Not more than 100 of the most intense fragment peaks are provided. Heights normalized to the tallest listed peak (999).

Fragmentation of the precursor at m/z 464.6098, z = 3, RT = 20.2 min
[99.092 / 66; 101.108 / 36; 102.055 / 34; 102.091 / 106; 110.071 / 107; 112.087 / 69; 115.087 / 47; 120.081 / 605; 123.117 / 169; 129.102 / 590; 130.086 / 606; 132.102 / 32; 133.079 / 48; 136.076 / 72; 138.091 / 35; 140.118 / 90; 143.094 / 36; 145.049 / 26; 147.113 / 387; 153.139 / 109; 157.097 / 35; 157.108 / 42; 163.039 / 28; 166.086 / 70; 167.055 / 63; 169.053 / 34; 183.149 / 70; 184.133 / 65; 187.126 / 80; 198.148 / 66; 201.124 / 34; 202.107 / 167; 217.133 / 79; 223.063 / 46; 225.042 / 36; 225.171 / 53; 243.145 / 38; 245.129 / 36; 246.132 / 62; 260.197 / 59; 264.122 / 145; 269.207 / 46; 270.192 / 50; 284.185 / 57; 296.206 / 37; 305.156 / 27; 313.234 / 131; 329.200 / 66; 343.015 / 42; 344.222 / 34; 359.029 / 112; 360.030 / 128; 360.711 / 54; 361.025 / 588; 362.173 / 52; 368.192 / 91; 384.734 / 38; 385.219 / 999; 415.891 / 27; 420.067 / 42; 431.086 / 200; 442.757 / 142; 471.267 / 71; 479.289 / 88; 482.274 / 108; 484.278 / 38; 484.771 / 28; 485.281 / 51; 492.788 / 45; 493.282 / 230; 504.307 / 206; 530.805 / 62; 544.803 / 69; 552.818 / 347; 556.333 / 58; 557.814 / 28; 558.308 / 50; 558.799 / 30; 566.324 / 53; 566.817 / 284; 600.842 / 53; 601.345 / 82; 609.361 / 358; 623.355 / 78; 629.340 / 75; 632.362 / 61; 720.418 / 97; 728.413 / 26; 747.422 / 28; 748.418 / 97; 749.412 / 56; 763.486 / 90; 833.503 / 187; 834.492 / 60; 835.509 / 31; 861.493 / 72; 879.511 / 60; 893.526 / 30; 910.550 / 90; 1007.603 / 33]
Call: RIDPFVRTFLK
Conf.: firm
Modified residues: none
Molecular formula: C66H106N18O15
Calculated monoisotopic mass: 1390.8085 Da
Precursor error: -0.7 ppm
Explained intensity: 55%
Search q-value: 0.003
Protein: Dolichyl-diphosphooligosaccharide--protein glycosyltransferase 48 kDa subunit (DDOST, P39656)
Residues: 359-369
Organism: Homo sapiens
Neutral mass: 1390.808 Da
Stretches of unproven order: R1-I2
What each peak is: b3 385.219; y1-NH3 130.086; immonium F 120.081; y1-H2O 129.102; y1 147.113; y10-H2O²⁺ 609.361; y9-H2O²⁺ 552.818; b9²⁺ 566.817; b8²⁺ 493.282; y8²⁺ 504.307; b7²⁺ 442.757; b4 482.274; int PFVRTF 748.418; b3-NH3 368.192; y7 910.550; y6 763.486; a5 601.345; int PF-CO 217.133; b10²⁺ 623.355; b5 629.340; immonium R-NH3 112.087; y2 260.197; b9-NH3²⁺ 558.308; b2 270.192; b8-H2O²⁺ 484.278; immonium K 101.108; int PF 245.129; y8 1007.603; y7-NH3 893.526; b8-NH3²⁺ 484.771; b9-H2O²⁺ 557.814; b6 728.413

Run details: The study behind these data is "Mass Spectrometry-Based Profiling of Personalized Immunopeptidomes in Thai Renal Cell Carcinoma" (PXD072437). Derived from Homo sapiens. Sample conditions: material: kidney tumour tissue; clinical group: renal cell carcinoma; extract: HLA class I immunopeptides (W6/32 immunoprecipitation); fraction: 6. The peptides went into the measurement without being digested by a protease. Instrument used: Q Exactive HF.